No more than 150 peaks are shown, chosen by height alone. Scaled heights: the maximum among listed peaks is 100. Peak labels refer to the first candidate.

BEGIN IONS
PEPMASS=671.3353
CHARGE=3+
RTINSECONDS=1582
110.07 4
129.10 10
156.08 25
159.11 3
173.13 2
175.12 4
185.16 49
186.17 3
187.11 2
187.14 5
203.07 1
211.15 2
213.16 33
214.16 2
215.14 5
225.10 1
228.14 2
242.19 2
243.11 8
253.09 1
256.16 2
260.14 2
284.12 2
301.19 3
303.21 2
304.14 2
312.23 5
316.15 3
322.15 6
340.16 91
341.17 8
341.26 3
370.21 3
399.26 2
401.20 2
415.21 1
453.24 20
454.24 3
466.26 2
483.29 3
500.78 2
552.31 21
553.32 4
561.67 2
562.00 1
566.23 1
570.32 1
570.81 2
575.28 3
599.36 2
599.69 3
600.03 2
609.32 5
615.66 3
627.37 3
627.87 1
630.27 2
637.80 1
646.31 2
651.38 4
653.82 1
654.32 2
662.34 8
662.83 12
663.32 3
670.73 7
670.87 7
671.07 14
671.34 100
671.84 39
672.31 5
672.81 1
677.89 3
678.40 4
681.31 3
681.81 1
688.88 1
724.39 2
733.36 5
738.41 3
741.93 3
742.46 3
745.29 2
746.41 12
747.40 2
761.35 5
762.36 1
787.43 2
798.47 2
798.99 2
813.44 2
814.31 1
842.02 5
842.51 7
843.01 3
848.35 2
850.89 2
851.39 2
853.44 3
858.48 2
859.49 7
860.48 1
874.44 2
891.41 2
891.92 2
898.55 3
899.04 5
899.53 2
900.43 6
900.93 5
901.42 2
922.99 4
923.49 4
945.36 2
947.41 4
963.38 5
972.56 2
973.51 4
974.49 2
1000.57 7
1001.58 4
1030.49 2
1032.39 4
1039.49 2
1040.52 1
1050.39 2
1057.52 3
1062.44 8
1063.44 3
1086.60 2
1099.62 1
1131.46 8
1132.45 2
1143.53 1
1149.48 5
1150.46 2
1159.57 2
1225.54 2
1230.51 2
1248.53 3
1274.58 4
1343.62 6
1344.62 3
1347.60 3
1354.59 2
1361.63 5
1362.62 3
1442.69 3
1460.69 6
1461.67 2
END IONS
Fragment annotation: 156.08 -> y1 | 243.11 -> y2 | 340.16 -> y3 | 453.24 -> y4 | 552.31 -> y5 | 651.38 -> y6 | 738.41 -> y7 | 853.44 -> y8 | 850.89 -> y16²⁺ | 900.43 -> y17²⁺ | 213.16 -> b2 | 312.23 -> b3 | 399.26 -> b4 | 858.48 -> b8 | 973.51 -> b9 | 1159.57 -> b11 | 1274.58 -> b12 | 637.80 -> b12²⁺ | 1361.63 -> b13 | 681.31 -> b13²⁺ | 1460.69 -> b14 | 225.10 -> y2-H2O | 322.15 -> y3-H2O | 891.41 -> y17-H2O²⁺ | 1343.62 -> b13-H2O | 1442.69 -> b14-H2O | 185.16 -> a2 | 671.34 -> precursor³⁺ | 159.11 -> int VS-CO | 187.11 -> int VS | 203.07 -> int DS | 211.15 -> int IP | 260.14 -> int MK | 401.20 -> int DSVV | 110.07 -> Imm-H | 186.17 -> a2+i | 214.16 -> b2+i | 341.17 -> y3+i | 454.24 -> y4+i | 553.32 -> y5+i | 681.81 -> b13²⁺+i | 851.39 -> y16²⁺+i | 891.92 -> y17-H2O²⁺+i | 900.93 -> y17²⁺+i | 1344.62 -> b13-H2O+i
Sequences that fit:
#1 VIVSMKEADGEDSVVIPSH	fairly high, 90%
Molecular formula: C86H142N22O31S | Calculated mass: 2010.9932 Da | Error: -4.5 ppm | Bond coverage: 13 of 18 | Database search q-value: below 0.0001 | Observed mass: 2010.984 Da

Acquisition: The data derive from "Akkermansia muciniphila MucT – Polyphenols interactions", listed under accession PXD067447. Organism: Akkermansia muciniphila ATCC BAA-835. Conditions of this sample: strain: MucT (ATCC BAA-835); material: cells; medium: basal medium; treatment: vehicle control; time: 12 h. The proteins were cleaved with trypsin. Instrument: Orbitrap Exploris 480, HCD.